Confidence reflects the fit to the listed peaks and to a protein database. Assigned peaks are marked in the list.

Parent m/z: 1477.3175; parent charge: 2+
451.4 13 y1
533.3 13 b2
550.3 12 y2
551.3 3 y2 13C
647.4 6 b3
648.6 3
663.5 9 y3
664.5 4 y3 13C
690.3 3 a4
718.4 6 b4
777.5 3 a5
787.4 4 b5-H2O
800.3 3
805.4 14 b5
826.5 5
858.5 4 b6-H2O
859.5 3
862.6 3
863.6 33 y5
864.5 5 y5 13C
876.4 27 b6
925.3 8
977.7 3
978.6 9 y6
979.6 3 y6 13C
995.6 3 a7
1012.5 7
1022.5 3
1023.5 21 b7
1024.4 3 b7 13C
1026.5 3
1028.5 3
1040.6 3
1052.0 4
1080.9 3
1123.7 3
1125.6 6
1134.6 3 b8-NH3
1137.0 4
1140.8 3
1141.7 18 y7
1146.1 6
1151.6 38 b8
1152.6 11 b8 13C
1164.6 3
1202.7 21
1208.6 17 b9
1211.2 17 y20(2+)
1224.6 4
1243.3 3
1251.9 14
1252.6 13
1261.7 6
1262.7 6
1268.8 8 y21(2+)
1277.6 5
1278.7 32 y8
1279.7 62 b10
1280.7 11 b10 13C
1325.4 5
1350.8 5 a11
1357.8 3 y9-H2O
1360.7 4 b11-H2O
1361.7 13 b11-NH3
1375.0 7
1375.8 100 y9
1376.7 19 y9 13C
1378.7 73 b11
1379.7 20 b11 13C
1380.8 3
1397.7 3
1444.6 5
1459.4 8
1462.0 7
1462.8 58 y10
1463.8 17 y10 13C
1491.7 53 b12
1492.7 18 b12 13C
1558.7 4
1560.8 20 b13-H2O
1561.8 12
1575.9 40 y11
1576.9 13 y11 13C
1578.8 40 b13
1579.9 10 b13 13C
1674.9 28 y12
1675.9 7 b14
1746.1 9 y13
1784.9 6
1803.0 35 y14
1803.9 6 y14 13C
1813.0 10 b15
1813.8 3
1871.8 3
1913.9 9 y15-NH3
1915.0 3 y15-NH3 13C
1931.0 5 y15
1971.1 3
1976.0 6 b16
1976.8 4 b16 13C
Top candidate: [TMTpro]-LDNASAFQGAVISPHYDSLLVK[TMTpro]
Assignment confidence: 0.99
Alternative assignments: none in contention
PTMs: a TMTpro tag on the N-terminus and a TMTpro tag on K22 | Elemental formula: C122[13C]14H215N29[15N]4O39 | Intensity explained: 83% | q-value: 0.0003 | Organism: Homo sapiens | Precursor neutral mass: 2952.620 Da | Order taken from the database: S18-L19

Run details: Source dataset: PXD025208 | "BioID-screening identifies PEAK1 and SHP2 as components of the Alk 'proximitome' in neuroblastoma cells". Species: Homo sapiens. The sample: strain: neuroblastoma cell line expressing inducible ALK-BirA*; material: cells; extract: streptavidin pull-down of biotinylated proteins. Proteolytic enzyme: trypsin. Instrument: Orbitrap Fusion Lumos, CID. The fragment scans are low resolution (about ±0.5 m/z).